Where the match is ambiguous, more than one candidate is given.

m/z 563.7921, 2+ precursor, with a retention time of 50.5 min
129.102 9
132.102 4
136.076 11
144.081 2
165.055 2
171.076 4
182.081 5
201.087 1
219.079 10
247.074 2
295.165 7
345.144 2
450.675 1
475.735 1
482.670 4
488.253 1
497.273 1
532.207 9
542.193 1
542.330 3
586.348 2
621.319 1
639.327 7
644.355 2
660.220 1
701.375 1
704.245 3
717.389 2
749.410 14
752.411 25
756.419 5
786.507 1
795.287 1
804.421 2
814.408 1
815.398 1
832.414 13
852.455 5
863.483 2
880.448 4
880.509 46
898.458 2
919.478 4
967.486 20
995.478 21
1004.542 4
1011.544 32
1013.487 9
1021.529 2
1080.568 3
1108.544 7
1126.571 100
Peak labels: y1 132.102, y2 295.165, y5 639.327, y6 752.411, y7 880.509, y8 1011.544, b2 247.074, b4 488.253, b5 644.355, b6 701.375, b7 832.414, b8 995.478, y7-NH3 863.483, b7-H2O 814.408, a2 219.079, a7 804.421, a8 967.486, p 1126.571, imm(Y) 136.076
Leading candidate: DMKLRGMYI
Confidence: 99%
Alternative assignments: -
Modified residues: none; Error: +1.9 ppm; Share of listed intensity explained: 73%; Backbone bonds with an ion: 8 of 8; Source protein: Protein strawberry notch homolog 1 (SBNO1, A3KN83); Protein positions: 524-532; Organism: Homo sapiens; Neutral mass: 1125.570 Da

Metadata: Organism of origin: Homo sapiens. The study asks whether proteasome-catalyzed peptide cis-splicing generates HLA class I-bound HIV-1 epitopes on infected cells. HLA-I peptides were immunoprecipitated from HIV-1-infected and uninfected human cell lines (C8166 T cells and CD4.221 single HLA allele transfectants) and sequenced de novo by LC-MS/MS to find spliced viral peptides. Recorded for this sample: strain: C8166; material: T cell line cells; treatment: HIV-1 IIIB infection; extract: HLA class I-bound peptides (W6/32 immunoprecipitation). Protease treatment was omitted before the peptides were measured. Spectrometer: Orbitrap Fusion Lumos.